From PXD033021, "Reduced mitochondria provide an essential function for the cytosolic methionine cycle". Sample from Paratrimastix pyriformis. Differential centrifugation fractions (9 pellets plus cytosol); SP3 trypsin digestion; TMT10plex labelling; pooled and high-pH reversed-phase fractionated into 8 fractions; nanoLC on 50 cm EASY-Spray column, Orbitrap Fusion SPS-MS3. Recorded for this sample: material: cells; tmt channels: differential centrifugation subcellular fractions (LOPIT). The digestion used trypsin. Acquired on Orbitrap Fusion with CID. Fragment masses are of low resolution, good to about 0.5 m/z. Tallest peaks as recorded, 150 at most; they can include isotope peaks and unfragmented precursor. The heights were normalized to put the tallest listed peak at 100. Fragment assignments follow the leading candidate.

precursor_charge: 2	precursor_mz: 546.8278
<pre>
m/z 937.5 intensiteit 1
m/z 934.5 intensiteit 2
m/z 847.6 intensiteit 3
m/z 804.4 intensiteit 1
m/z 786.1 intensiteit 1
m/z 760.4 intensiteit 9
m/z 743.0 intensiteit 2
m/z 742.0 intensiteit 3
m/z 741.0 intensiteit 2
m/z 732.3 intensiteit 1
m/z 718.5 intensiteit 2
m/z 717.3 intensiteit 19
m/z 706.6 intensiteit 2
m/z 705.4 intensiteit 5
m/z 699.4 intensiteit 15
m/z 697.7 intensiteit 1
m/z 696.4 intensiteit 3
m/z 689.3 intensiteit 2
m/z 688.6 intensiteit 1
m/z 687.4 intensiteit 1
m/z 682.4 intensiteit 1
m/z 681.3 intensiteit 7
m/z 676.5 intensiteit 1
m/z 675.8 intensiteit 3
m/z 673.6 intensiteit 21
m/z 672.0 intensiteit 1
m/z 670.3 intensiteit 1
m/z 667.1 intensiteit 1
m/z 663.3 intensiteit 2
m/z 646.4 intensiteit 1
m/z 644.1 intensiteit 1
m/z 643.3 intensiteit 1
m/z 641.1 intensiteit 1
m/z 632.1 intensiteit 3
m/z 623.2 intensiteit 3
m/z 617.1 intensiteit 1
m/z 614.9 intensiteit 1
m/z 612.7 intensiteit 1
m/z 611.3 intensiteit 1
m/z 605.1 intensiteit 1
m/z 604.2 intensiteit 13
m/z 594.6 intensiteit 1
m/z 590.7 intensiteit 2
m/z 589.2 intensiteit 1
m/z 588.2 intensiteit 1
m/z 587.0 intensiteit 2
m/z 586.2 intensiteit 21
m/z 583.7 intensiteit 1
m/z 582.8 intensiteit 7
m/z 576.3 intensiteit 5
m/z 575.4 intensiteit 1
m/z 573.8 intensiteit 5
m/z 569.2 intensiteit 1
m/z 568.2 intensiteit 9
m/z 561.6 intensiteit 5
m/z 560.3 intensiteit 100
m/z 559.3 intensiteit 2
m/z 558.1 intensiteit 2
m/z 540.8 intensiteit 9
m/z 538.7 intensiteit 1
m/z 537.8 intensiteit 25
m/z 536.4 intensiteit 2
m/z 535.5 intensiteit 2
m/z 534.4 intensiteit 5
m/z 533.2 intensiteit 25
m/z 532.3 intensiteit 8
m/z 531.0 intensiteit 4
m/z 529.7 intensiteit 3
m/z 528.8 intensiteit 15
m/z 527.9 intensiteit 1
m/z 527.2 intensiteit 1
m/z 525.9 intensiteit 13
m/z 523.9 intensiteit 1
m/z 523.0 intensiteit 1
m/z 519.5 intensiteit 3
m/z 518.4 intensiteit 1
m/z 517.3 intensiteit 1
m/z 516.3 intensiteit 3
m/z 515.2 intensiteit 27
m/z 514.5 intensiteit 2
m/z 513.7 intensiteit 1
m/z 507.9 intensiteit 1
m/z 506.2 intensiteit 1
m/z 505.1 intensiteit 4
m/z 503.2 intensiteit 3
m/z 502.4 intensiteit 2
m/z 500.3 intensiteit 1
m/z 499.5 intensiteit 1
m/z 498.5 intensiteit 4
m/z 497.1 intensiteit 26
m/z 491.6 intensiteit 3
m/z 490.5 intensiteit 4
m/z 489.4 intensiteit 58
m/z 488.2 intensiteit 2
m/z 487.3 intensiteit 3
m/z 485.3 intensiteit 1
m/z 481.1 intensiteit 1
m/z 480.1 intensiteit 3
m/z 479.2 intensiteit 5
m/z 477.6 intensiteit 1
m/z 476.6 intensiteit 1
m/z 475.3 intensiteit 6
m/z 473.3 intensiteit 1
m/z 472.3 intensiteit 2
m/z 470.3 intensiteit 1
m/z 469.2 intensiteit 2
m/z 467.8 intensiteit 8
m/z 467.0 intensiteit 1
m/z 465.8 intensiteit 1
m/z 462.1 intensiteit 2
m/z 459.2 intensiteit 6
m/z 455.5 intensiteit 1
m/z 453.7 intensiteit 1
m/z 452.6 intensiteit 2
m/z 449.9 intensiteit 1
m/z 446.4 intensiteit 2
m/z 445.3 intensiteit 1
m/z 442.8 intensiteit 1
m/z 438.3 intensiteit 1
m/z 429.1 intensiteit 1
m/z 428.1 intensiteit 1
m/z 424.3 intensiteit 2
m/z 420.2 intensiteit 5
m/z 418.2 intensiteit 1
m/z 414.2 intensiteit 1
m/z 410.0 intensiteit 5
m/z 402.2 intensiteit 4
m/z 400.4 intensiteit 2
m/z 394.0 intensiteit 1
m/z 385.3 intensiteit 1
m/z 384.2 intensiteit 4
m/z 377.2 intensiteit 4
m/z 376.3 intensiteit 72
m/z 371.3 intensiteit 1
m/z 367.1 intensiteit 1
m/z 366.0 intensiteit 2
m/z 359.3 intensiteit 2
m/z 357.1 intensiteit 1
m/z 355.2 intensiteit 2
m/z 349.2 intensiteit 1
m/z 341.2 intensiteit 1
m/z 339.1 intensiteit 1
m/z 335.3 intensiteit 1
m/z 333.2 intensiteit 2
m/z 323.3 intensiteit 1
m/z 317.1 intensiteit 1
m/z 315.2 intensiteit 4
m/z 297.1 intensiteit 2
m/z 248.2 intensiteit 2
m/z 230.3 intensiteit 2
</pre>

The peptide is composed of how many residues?
9 amino acid residues.

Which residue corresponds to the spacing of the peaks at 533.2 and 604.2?
Delta = 71.0; match: alanine (A) (residue mass 71.0).

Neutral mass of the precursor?
In daltons, 1091.641, from (m/z − 1.00728) × 2.

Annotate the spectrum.
333.2 b4 | 376.3 y1 | 377.2 y1 isotope | 402.2 b5-H2O | 420.2 b5 | 467.8 y7++ | 489.4 y2 | 490.5 y2 isotope | 515.2 b6-H2O | 516.3 b6-H2O isotope | 533.2 b6 | 537.8 precursor-H2O++ | 560.3 y3 | 586.2 b7-H2O | 604.2 b7 | 605.1 b7 isotope | 673.6 y4 | 699.4 b8-H2O | 717.3 b8 | 760.4 y5 | 847.6 y6

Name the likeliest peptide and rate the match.
TGSSSIAIK[TMT6plex] - 0.99

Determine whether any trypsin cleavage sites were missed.
None.

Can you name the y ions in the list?
y1, y2, y3, y4, y5, y6 and y7.

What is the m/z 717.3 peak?
That's b8 at m/z 717.3, in other words the first 8 residues (TGSSSIAI), charge 1+.